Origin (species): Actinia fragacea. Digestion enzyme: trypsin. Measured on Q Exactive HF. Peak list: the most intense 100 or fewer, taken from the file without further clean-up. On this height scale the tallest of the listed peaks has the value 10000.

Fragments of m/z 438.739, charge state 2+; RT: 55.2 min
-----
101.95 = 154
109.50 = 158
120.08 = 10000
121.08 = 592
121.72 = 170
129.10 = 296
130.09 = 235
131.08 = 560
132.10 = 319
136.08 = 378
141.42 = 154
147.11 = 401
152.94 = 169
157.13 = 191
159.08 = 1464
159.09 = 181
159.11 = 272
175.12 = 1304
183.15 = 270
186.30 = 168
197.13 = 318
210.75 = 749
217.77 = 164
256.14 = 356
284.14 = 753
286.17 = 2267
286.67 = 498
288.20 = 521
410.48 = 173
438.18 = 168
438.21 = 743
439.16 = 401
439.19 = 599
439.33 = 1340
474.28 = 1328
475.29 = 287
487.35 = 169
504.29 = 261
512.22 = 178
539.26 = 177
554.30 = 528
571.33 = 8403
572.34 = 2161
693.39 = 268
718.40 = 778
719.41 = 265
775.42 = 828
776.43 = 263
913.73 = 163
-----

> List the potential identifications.
TGFPWLR (prob. 99%)

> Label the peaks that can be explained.
y1 = 175.12, y2 = 288.20, y3 = 474.28, y4 = 571.33, y4(2+) = 286.17, y5 = 718.40, y6 = 775.42, b2 = 159.08, y4-17 = 554.30, a2 = 131.08, internal PW-28 = 256.14, internal PW = 284.14, imm F = 120.08, imm W = 159.09, imm F iso1 = 121.08, y4(2+) iso1 = 286.67, y3 iso1 = 475.29, y4 iso1 = 572.34, y5 iso1 = 719.41, y6 iso1 = 776.43